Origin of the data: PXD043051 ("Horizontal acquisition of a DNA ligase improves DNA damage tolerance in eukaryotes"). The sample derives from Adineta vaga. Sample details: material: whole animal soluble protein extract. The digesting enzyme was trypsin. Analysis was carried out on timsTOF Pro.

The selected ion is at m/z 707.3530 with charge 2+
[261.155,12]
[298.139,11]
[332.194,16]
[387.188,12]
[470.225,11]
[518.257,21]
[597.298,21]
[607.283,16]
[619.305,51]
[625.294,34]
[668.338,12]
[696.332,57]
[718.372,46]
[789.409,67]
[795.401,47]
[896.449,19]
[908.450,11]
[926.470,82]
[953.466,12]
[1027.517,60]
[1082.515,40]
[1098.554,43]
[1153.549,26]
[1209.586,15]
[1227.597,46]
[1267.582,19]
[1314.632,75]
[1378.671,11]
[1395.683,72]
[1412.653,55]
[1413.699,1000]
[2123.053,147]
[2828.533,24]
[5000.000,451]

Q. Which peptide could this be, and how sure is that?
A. VSEATHAVTGEANK
Est. probability: 99%
Also possible: none in contention

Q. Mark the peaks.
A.
y2 261.16
y3 332.19
y5 518.26
y6 619.31
y7 718.37
y8 789.41
y9 926.47
y10 1027.52
y11 1098.55
y12 1227.60
y13 1314.63
b4 387.19
b6 625.29
b7 696.33
b8 795.40
b9 896.45
b10 953.47
b11 1082.52
b12 1153.55
b13 1267.58
y12-H2O 1209.59
b3-H2O 298.14
b5-H2O 470.23
b6-H2O 607.28
a6 597.30
a7 668.34
prec 1413.70

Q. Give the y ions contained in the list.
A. y2, y3, y5, y6, y7, y8, y9, y10, y11, y12 and y13.